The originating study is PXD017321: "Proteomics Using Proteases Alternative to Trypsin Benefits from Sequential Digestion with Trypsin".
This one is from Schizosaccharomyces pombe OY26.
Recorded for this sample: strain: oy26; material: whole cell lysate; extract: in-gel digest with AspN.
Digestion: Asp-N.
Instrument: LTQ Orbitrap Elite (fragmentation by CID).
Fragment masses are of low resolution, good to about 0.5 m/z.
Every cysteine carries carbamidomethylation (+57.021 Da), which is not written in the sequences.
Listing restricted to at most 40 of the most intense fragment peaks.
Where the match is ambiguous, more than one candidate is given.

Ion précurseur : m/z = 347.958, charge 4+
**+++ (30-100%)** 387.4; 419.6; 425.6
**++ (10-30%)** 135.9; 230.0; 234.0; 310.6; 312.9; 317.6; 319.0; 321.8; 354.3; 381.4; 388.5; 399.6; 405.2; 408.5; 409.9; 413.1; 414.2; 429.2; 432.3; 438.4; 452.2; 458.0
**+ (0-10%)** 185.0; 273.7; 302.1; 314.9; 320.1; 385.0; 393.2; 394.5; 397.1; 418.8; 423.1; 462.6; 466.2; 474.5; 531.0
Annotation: {"230.0": "b2", "387.4": "y10^3", "409.9": "y7^2", "425.6": "y11^3", "458.0": "b8^2", "474.5": "y8^2", "531.0": "y9^2"}
Putative peptide: DNVLEKKSSKKL (prob. 0.99)
Mods: none
Molecular formula: C60H109N17O20
Calculated mass: 1387.8035 Da
Bonds covered: 6 of 11
Protein: eIF-2-alpha kinase activator gcn1 (gcn1, Q10105)
Position in protein: 799-810
Protein's organism: Schizosaccharomyces pombe
Neutral mass: 1387.803 Da
Order not fixed by the main ion series: K6-S8, S9-L12